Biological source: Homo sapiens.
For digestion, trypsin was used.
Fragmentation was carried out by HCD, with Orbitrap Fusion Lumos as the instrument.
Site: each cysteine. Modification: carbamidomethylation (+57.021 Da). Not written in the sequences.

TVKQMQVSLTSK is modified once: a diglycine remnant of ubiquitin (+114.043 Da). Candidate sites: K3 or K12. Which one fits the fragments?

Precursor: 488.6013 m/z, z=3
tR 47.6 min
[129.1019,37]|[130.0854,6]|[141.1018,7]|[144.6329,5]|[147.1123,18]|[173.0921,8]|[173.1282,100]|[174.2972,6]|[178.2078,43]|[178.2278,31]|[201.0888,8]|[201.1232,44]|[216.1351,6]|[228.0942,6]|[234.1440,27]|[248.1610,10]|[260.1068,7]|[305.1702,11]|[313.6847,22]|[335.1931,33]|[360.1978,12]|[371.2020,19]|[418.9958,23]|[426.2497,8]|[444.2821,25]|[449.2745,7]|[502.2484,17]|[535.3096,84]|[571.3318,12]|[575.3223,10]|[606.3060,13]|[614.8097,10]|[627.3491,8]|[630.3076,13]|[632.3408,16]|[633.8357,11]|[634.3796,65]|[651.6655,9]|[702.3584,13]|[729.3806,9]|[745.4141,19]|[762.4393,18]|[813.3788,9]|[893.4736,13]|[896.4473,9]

It sits on K3: TVK[GG]QMQVSLTSK. The observation of y3 at 335.1931, y5 at 535.3096 and y6 at 634.3796 is consistent with K3 and inconsistent with K12.

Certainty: 99%
Ions assigned: y1 (147.1123), y2 (234.1440), y3 (335.1931), y5 (535.3096), y6 (634.3796), y7 (762.4393), y8 (893.4736), y10(2+) (632.3408), b2 (201.1232), b5 (702.3584), y1-18 (129.1019), y1-17 (130.0854), y2-18 (216.1351), y7-17 (745.4141), b6-17 (813.3788), a2 (173.1282), internal QM (260.1068), internal K[GG]Q (371.2020), internal K[GG]QMQ (630.3076)